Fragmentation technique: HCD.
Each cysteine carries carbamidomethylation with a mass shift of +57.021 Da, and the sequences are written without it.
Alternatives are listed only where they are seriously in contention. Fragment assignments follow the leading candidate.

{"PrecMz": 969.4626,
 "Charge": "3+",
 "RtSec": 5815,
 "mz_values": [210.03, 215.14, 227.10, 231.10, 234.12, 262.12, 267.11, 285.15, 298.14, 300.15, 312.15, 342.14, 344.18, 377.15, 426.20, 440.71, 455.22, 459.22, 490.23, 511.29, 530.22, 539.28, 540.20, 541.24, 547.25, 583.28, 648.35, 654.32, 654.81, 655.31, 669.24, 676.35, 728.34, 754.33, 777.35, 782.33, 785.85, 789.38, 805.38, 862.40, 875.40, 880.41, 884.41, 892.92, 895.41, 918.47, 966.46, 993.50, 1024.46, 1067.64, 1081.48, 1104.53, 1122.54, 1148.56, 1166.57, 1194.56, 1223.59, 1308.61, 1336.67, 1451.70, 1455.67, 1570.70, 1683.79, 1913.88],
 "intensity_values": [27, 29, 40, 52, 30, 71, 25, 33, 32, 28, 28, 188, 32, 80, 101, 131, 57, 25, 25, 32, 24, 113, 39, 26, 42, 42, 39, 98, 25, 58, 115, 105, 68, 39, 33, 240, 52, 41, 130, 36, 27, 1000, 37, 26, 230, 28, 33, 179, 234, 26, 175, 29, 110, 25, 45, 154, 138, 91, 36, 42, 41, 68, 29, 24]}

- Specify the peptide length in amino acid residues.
  The peptide is 26 residues long.

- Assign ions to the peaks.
  342.14: y3 +HEG | 455.22: y4 +I | 583.28: y5 +Q | 654.32: y6 +A | 880.41: y8 +PE | 440.71: y8++ | 993.50: y9 +I | 1122.54: y10 +E | 1223.59: y11 +T | 1336.67: y12 +L | 1451.70: y13 +N[Deamidated] | 540.20: b5 | 669.24: b6 +E | 782.33: b7 +I | 895.41: b8 +L | 1024.46: b9 +E | 1081.48: b10 +G | 541.24: b10++ | 1194.56: b11 +L | 1308.61: b12 +N | 654.81: b12++ | 1455.67: b13 +F | 728.34: b13++ | 1570.70: b14 +N[Deamidated] | 785.85: b14++ | 1683.79: b15 +L | 892.92: b16++ +T | 1913.88: b17 +E | 862.40: y8-H2O | 1104.53: y10-H2O | 884.41: b16-NH3++ | 754.33: a7 | 1166.57: a11 | 215.14: internal LT | 227.10: internal PE | 231.10: internal TE | 234.12: internal NF-CO | 262.12: internal NF | 267.11: internal HE | 285.15: internal GLN | 298.14: internal PEA | 300.15: internal LEG | 344.18: internal LTE | 377.15: internal NFN[Deamidated] | 426.20: internal PEAQ | 490.23: internal LNFN[Deamidated] | 539.28: internal PEAQI

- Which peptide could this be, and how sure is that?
  ADTHDEILEGLNFN[Deamidated]LTEIPEAQIHEG (prob. 0.99)